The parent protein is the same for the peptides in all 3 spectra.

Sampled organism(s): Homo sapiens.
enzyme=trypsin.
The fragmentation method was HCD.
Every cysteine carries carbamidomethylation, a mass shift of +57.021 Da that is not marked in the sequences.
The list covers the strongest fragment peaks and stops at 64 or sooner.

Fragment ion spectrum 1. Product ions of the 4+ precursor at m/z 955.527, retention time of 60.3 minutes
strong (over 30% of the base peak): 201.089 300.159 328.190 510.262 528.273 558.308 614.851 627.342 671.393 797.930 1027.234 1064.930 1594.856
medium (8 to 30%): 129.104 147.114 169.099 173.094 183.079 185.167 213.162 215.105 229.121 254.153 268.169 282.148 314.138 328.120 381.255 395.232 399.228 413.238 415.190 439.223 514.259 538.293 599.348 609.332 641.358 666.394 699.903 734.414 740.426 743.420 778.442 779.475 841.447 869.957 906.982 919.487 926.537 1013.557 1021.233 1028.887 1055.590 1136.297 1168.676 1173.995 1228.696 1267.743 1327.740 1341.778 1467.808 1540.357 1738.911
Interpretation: EAVLDVIPTDIHQRAPVILGSPDDVLEFLKVYEK (confident)
Assignments:
129.104: y1-H2O
147.114: y1
169.099: int(AP)
173.094: a2
183.079: b2-H2O
185.167: int(VL-CO)
201.089: b2
213.162: int(VL)
215.105: int(DV)
229.121: int(LD)
268.169: int(APV)
282.148: b3-H2O
300.159: b3
314.138: int(PTD)
328.120: int(PDD)
328.190: int(VLD)
381.255: int(APVI)
395.232: b4-H2O
399.228: int(AVLD)
439.223: y3
510.262: b5-H2O
528.273: b5
538.293: y4
599.348: a6
609.332: b6-H2O
627.342: b6
666.394: y5
740.426: b7
779.475: y6
797.930: y13++
841.447: y14++
869.957: y15++
926.537: y7
1027.234: y27+++
1055.590: y8
1064.930: y28+++
1136.297: y30+++
1168.676: y9
1173.995: y31+++
1267.743: y10
1540.357: y27++
1594.856: y13
1738.911: y15

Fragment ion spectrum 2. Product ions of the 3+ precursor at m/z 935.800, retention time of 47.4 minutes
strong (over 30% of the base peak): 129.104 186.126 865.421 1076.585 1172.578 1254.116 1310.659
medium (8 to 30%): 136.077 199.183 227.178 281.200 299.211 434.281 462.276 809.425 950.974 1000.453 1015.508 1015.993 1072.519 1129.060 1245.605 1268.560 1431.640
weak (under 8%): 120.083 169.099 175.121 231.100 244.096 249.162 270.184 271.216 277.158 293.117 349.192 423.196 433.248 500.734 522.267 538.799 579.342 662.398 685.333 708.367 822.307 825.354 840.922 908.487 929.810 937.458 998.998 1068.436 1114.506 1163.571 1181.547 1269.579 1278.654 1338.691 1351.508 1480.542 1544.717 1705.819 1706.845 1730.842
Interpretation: GKIYSLNEGYARDFDPAVTEYIQR (probable)
Assignments:
120.083: immonium F
136.077: immonium Y
169.099: b2-NH3
175.121: y1
186.126: b2
231.100: int(TE)
244.096: int(NE)
249.162: int(IY-CO)
271.216: a3
277.158: int(IY)
281.200: b3-H2O
293.117: int(EY)
299.211: b3
434.281: a4
462.276: b4
538.799: y9++
662.398: b6
809.425: y6
840.922: y14++
865.421: b15++
908.487: y7
929.810: prec-H2O+++
950.974: y16++
998.998: b18++
1072.519: y18++
1076.585: y9
1129.060: y19++
1163.571: y20-H2O++
1172.578: y20++
1245.605: y21-NH3++
1254.116: y21++
1310.659: y22++
1338.691: y11

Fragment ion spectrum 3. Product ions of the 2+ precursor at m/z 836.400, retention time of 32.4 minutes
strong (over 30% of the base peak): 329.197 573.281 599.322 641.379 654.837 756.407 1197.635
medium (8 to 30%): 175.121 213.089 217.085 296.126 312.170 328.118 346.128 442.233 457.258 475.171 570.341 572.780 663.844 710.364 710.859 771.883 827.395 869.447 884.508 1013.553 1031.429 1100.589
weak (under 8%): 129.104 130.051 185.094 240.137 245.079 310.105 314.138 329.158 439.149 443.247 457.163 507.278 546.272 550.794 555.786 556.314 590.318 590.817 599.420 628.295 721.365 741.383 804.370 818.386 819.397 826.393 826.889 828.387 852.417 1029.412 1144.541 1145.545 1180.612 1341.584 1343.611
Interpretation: [Acetyl]-STDEPSEKDALQPGR (confident)
Assignments:
130.051: b1
175.121: y1
185.094: int(PS)
213.089: b2-H2O
217.085: int(TD)
245.079: int(DE)
296.126: int(EPS-H2O)
312.170: y3-NH3
314.138: int(EPS)
328.118: b3-H2O
329.197: y3
346.128: b3
442.233: int(PSEK)
457.163: b4-H2O
457.258: y4
475.171: b4
507.278: y9++
550.794: y10++
570.341: y5
590.318: y11-H2O++
599.322: y11++
641.379: y6
654.837: y12-H2O++
663.844: y12++
756.407: y7
771.883: y14++
827.395: prec-H2O++
884.508: y8
1013.553: y9
1031.429: b9
1100.589: y10
1180.612: y11-NH3
1197.635: y11
1343.611: b12

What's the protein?
Fructose-1,6-bisphosphatase 1 (FBP1, P09467).

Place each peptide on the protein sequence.
STDEPSEKDALQPGR (144-158), GKIYSLNEGYARDFDPAVTEYIQR (207-230), EAVLDVIPTDIHQRAPVILGSPDDVLEFLKVYEK (301-334).

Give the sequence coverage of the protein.
The coverage comes to 73 of 338 residues, or 22%.